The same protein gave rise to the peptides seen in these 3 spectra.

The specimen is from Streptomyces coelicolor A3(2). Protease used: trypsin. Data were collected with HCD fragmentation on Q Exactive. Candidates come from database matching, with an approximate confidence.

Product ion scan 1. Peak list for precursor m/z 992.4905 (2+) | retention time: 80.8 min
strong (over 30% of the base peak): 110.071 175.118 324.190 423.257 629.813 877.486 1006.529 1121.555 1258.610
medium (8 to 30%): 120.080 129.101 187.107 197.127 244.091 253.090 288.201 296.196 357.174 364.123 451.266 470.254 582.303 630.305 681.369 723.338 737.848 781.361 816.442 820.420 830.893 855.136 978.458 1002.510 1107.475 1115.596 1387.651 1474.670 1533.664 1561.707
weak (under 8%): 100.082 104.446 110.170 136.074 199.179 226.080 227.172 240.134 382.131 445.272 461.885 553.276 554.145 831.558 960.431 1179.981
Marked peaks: 110.07 is immonium H | 136.07 is immonium Y | 175.12 is y1 | 187.11 is internal VS | 197.13 is a2 | 253.09 is internal HD | 288.20 is y2 | 296.20 is a3 | 324.19 is b3 | 364.12 is internal EHD-H2O | 382.13 is internal EHD | 423.26 is b4 | 451.27 is y3 | 582.30 is y4 | 629.81 is y10^2 | 681.37 is y5 | 737.85 is y12^2 | 781.36 is y13^2 | 830.89 is y14^2 | 877.49 is y7 | 960.43 is b9-H2O | 978.46 is b9 | 1006.53 is y8 | 1107.48 is b10 | 1121.56 is y9 | 1258.61 is y10 | 1387.65 is y11 | 1474.67 is y12 | 1561.71 is y13
Sequence: [Gln->pyro-Glu]-QLVVSSEHDEPVVMYLR [confident]

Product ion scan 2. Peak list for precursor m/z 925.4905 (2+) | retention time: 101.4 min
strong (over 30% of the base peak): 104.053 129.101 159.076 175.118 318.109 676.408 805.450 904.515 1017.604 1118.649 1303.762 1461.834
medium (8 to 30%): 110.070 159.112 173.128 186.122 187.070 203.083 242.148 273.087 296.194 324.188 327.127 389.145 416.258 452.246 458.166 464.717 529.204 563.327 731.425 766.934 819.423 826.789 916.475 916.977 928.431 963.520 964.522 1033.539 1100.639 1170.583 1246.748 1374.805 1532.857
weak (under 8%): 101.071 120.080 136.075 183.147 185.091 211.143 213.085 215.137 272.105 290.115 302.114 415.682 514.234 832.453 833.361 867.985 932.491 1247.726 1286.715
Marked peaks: 104.05 is immonium M | 120.08 is immonium F | 159.08 is a2 | 175.12 is y1 | 186.12 is internal GK | 187.07 is b2 | 203.08 is internal AM | 215.14 is internal TL | 242.15 is internal GLA | 290.12 is a3 | 318.11 is b3 | 389.15 is b4 | 416.26 is y4 | 458.17 is b5-H2O | 529.20 is b6-H2O | 563.33 is y5 | 676.41 is y6 | 731.43 is y14^2 | 766.93 is y15^2 | 805.45 is y7 | 832.45 is y16^2 | 867.99 is y17^2 | 904.52 is y8 | 916.48 is prec-H2O^2 | 916.98 is prec-NH3^2 | 1017.60 is y9 | 1100.64 is y10-H2O | 1118.65 is y10 | 1246.75 is y11 | 1303.76 is y12 | 1374.81 is y13 | 1461.83 is y14 | 1532.86 is y15
Sequence: DAMASAGKTLVELFGLAR [confident]

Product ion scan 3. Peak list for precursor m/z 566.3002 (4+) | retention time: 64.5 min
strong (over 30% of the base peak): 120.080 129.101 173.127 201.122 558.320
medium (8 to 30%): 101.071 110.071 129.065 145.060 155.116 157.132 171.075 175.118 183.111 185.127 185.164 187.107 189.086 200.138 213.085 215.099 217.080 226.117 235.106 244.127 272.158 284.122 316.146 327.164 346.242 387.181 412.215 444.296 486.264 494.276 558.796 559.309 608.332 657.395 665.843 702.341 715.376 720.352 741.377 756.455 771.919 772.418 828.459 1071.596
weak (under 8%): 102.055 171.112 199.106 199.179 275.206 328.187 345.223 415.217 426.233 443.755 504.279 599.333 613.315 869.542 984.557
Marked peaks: 101.07 is immonium Q | 102.06 is immonium E | 120.08 is immonium F | 175.12 is y1 | 187.11 is y4^3 | 189.09 is a2 | 217.08 is b2 | 443.76 is y7^2 | 494.28 is y8^2 | 504.28 is internal FDKL | 558.80 is y9^2 | 559.31 is y4 | 608.33 is y10^2 | 613.32 is y5-NH3 | 665.84 is y11^2 | 702.34 is b6-H2O | 715.38 is y12^2 | 720.35 is b6 | 741.38 is y6-NH3 | 771.92 is y13^2 | 772.42 is y13^2+i | 828.46 is y14^2
Sequence: TDFDKLIVDVETKQAMRPR [confident]

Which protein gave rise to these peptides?
DNA-directed RNA polymerase subunit alpha (rpoA, P60312).

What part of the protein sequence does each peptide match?
QLVVSSEHDEPVVMYLR (82-98), TDFDKLIVDVETKQAMRPR (187-205), DAMASAGKTLVELFGLAR (206-223).

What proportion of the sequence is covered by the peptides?
The peptides include 54 of the 340 residues of the protein (16%).